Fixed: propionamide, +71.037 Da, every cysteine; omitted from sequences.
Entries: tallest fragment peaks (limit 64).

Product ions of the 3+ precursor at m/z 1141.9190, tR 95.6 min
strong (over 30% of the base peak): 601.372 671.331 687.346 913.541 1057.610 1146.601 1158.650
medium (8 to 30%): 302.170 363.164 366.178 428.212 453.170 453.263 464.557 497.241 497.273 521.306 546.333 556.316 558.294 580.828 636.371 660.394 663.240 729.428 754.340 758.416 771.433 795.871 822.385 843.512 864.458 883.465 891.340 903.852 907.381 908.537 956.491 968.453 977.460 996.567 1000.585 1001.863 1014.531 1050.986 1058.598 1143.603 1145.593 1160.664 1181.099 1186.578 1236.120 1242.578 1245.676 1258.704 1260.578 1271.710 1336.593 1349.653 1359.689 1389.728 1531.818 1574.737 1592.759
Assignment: FSGAPNLPVYVVDCSSSGTSILTGSAIQVQNIK, probability 0.90
Modifications: only the fixed ones | Calculated mass: 3422.7392 Da | Error: -1.2 ppm | Intensity explained: 47% | Bond coverage: 12 of 32 | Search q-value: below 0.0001 | Protein match: Structural maintenance of chromosomes flexible hinge domain-containing protein 1 (SMCHD1, A6NHR9) | Protein's organism: Homo sapiens | Neutral mass: 3422.735 Da | Order taken from the database: F1-A4, P5-L7, P8-V9, Y10-V11, V12-D13, C14-I21, A26-I27, V29-K33
Marked peaks: [(302.17, "TSI internal"), (363.16, "b4"), (521.31, "PNLPV internal"), (601.37, "y5"), (636.37, "y12^2"), (687.35, "b7"), (729.43, "y6"), (883.47, "b9"), (913.54, "y8"), (1000.59, "y9"), (1057.61, "y10"), (1145.59, "b11"), (1146.60, "b11+i"), (1158.65, "y11"), (1181.10, "y23-NH3^2"), (1271.71, "y12"), (1359.69, "b13")]

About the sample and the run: Source organism: Homo sapiens. Sample conditions: material: cerebral cortex; clinical group: chronic traumatic encephalopathy; extract: sarkosyl-insoluble fraction. The proteins underwent trypsin digestion. Acquisition was done on timsTOF Pro.